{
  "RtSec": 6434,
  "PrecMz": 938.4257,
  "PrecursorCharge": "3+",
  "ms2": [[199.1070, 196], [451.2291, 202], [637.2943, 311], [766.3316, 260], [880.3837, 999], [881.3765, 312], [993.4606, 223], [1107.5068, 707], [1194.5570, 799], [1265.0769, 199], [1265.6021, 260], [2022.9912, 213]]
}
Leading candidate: VGEPTTEETKEFAEASNINEGEFER (prob. 0.90)
Modified residues: none
Elemental formula: C119H181N31O48
Monoisotopic mass: 2812.2675 Da
Precursor mass error: -4.4 ppm
Bond coverage: 7 of 24
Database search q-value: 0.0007
Measured neutral mass: 2812.255 Da
Fragment assignments: 199.1070 internal PT; 451.2291 y3; 637.2943 y5; 766.3316 y6; 880.3837 y7; 993.4606 y8; 1107.5068 y9; 1194.5570 y10

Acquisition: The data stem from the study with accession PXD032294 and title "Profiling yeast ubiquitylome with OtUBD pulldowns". Species of origin: Saccharomyces cerevisiae. The sample: material: whole cell lysate, affinity pulldown eluate; medium: YPD; time: mid-exponential phase. Peptides were generated by digestion with trypsin. Instrument of acquisition: Q Exactive.